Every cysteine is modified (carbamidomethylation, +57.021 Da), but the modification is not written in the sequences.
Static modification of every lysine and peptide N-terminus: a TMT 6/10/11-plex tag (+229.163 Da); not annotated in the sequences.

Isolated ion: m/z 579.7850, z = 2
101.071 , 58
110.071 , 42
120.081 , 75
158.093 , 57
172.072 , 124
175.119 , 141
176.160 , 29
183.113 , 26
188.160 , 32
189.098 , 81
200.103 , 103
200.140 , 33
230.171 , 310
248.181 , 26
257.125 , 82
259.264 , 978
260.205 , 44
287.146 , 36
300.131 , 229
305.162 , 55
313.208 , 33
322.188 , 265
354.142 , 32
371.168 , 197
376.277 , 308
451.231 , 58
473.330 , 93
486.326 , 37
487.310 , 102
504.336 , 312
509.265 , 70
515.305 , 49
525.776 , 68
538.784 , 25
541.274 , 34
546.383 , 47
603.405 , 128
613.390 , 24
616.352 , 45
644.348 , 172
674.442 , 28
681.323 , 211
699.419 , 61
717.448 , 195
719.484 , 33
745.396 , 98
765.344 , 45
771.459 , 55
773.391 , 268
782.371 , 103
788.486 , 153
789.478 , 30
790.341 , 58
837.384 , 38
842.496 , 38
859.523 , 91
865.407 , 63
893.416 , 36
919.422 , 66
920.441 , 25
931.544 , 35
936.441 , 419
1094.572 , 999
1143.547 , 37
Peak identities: y1 (175.119) | y2 (322.188) | y3 (451.231) | y5 (681.323) | y6 (782.371) | b5 (837.384) | y1-NH3 (158.093) | y2-NH3 (305.162) | y6-NH3 (765.344) | b3-CH4SO (515.305) | b4-CH4SO (644.348) | b5-CH4SO (773.391) | imm F (120.081) | cleaved tag (230.171)
Candidate sequences:
- M(+15.99)TTEEFR | good, 90%
Modified residues: oxidation on M1
Calculated mass: 1157.5590 Da
Bond coverage: 5 of 6
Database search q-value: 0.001
From protein: Lipoate-protein ligase LplJ (lplJ, O07608)
Position in protein: 193-199

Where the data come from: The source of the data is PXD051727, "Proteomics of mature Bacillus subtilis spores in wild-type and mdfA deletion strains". Material from Bacillus subtilis PY79 was analysed. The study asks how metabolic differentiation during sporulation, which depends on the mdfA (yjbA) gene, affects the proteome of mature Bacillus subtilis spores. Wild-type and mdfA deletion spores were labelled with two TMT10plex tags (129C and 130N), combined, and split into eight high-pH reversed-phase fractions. The sample: strain: PY79; material: mature spores; extract: high pH reversed-phase peptide fraction; fraction: 1. The digesting enzyme was trypsin. Note that the instrument was Orbitrap Fusion.